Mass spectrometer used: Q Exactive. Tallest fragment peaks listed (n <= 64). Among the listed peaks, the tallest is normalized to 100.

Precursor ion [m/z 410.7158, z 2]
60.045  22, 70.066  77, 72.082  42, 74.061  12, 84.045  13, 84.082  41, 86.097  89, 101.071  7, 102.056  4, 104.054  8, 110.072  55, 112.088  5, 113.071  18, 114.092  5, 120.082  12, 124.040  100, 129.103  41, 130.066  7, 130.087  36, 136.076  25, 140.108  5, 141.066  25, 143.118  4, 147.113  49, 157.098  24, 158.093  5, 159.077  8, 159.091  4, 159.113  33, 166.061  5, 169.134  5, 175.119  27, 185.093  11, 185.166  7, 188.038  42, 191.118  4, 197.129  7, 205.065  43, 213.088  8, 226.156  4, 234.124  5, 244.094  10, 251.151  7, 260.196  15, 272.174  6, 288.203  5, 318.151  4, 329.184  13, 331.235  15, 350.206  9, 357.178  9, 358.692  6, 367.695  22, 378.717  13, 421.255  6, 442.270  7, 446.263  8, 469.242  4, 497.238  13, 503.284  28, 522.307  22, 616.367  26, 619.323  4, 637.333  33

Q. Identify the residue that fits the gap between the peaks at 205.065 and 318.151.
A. The gap is 113.086, which matches leucine or isoleucine (L/I), residue mass 113.084.

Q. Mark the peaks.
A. 147.113 [y1 +K], 260.196 [y2 +I], 331.235 [y3 +A], 446.263 [y4 +N(+0.98)], 503.284 [y5 +G], 616.367 [y6 +L], 205.065 [b2 +GM(+15.99)], 318.151 [b3 +L], 129.103 [y1-18], 130.087 [y1-17], 141.066 [b2-64], 497.238 [b6-64], 378.717 [precursor-64(2+)], 244.094 [int GN(+0.98)A], 357.178 [int LGN(+0.98)A], 84.082 [immonium K-17], 86.097 [immonium L/I], 104.054 [immonium M]

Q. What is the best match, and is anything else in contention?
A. GM(+15.99)LGN(+0.98)AIK
Certainty: 0.99

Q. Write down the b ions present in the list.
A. b2 and b3.

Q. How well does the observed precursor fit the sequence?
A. Expected m/z 410.7153; deviation +1.2 ppm.

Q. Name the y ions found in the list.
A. y1, y2, y3, y4, y5 and y6.

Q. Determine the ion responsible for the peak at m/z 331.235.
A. m/z 331.235 is y3: the last 3 residues (AIK), charge 1+.